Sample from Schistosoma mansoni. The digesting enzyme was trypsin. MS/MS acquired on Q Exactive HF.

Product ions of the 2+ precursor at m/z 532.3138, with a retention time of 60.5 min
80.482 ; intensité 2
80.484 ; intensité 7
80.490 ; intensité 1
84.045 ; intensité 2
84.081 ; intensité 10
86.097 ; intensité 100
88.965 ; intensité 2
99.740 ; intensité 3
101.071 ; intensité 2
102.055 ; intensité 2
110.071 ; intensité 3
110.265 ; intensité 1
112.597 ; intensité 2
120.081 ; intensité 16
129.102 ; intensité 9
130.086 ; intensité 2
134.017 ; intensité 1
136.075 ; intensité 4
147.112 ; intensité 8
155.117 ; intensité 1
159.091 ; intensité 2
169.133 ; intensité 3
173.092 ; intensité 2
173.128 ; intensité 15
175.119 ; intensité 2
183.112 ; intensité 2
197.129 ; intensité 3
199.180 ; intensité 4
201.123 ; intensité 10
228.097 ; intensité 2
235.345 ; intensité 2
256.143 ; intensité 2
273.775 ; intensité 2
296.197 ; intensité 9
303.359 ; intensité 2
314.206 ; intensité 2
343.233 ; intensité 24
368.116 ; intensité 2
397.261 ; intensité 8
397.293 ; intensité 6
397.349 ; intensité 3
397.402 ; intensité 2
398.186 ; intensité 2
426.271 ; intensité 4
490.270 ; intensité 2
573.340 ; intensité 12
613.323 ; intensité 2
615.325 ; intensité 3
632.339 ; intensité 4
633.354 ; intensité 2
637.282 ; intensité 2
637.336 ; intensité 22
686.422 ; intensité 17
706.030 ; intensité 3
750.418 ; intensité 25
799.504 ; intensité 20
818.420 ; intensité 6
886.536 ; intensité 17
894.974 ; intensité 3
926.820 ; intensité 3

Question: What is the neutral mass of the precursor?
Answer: Mass (neutral) 1062.613 Da, computed as (m/z − 1.00728) × 2.

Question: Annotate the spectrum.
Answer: y1 +K = 147.112, y3 +PV = 343.233, y4 +M[Oxidation] = 490.270, y5 +F = 637.336, y6 +L = 750.418, b2 +LS = 201.123, b3 +L = 314.206, y1-H2O = 129.102, y1-NH3 = 130.086, y4-CH4SO = 426.271, y5-CH4SO = 573.340, y6-CH4SO = 686.422, y7-CH4SO = 799.504, y8-CH4SO = 886.536, b2-H2O = 183.112, b3-H2O = 296.197, a2 = 173.128, int PV-CO = 169.133, int PV = 197.129, K-NH3 immonium = 84.081, L/I immonium = 86.097, F immonium = 120.081

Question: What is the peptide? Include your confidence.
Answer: LSLLFM[Oxidation]PVK
Est. probability: 99%

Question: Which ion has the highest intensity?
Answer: The ion L/I immonium gives the peak at m/z 86.097; it corresponds to the immonium ion of leucine or isoleucine.

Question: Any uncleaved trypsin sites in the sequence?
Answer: Zero missed sites.